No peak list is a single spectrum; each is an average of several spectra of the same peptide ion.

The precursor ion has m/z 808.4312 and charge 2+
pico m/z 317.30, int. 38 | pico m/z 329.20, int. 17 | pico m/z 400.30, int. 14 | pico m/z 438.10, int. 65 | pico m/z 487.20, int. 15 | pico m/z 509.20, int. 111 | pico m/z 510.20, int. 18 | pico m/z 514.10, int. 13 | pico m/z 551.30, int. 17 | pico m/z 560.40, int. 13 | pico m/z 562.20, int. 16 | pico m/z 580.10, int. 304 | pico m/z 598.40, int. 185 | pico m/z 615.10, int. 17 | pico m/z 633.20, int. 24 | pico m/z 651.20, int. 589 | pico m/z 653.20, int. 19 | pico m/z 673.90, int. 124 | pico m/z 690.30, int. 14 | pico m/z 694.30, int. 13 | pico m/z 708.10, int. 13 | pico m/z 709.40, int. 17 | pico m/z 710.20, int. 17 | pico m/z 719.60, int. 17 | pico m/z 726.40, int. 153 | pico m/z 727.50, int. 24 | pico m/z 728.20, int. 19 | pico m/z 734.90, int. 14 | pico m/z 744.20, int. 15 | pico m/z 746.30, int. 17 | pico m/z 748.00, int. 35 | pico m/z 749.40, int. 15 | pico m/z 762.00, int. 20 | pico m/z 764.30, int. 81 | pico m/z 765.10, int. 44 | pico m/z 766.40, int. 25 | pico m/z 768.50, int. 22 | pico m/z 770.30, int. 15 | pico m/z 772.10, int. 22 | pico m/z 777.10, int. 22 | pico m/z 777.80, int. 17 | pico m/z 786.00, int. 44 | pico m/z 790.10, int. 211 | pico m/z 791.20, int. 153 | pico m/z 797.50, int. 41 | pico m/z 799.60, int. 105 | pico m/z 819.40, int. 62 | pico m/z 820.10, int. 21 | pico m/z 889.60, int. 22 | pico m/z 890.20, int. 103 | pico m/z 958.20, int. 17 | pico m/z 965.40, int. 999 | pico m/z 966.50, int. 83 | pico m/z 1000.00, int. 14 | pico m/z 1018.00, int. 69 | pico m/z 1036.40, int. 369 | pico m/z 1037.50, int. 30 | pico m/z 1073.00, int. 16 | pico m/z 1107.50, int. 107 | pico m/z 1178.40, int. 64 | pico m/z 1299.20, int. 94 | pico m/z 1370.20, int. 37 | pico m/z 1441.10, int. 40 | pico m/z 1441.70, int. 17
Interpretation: E[Glu->pyro-Glu]SAPAAAAPAAQPALAAR
Confidence: 0.99
Other possibilities: n/a
Calculated mass: 1614.8478 Da
Cleavages seen: 9 of 17
Protein's organism: Escherichia coli
Peak assignments:
965.40,y10
651.20,b8
1036.40,y11
580.10,b7
598.40,y6
726.40,y7
673.90,y15++
509.20,b6
1107.50,y12
799.60,precursor-H2O++
890.20,b11
966.50,y10 isotope
438.10,b5
1178.40,y13
819.40,b10
797.50,y8
317.30,y3
1037.50,y11 isotope
633.20,b8-H2O
727.50,y7 isotope
510.20,b6 isotope

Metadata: The biological source of the sample is Escherichia coli. MS2 fragmentation method: CID. Expect fragment mass errors of up to 0.5 m/z.